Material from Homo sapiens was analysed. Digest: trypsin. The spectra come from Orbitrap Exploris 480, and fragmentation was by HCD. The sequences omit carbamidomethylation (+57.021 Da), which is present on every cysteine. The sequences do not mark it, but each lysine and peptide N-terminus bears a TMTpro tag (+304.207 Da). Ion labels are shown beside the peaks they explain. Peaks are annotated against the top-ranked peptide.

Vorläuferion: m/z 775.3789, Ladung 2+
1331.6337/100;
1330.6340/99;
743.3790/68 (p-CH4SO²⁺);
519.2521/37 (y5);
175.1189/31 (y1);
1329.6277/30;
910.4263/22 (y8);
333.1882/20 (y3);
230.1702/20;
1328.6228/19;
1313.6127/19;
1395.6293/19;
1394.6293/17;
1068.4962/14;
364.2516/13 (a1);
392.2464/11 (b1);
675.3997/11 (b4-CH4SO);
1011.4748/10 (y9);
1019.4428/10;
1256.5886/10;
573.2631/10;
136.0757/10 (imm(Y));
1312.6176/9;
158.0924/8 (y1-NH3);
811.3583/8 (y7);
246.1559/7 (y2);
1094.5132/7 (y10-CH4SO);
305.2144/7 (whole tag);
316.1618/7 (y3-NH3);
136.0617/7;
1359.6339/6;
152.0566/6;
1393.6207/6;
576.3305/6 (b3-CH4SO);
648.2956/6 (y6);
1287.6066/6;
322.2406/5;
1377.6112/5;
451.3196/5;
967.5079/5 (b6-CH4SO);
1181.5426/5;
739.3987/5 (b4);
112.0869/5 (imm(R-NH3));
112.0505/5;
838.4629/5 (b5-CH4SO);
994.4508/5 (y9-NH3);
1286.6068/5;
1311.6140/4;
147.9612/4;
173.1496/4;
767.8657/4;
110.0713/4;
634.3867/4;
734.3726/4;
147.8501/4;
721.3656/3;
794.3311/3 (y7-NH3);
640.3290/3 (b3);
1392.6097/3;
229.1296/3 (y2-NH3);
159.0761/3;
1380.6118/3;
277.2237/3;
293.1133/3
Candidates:
- SM[Oxidation]TVYEGESAR - 99%
Mods: oxidation on M2 | Formula: C58[13C]7H105N15[15N]2O24S | Precursor error: +1.2 ppm | Bond coverage: 9 of 10 | Species: Homo sapiens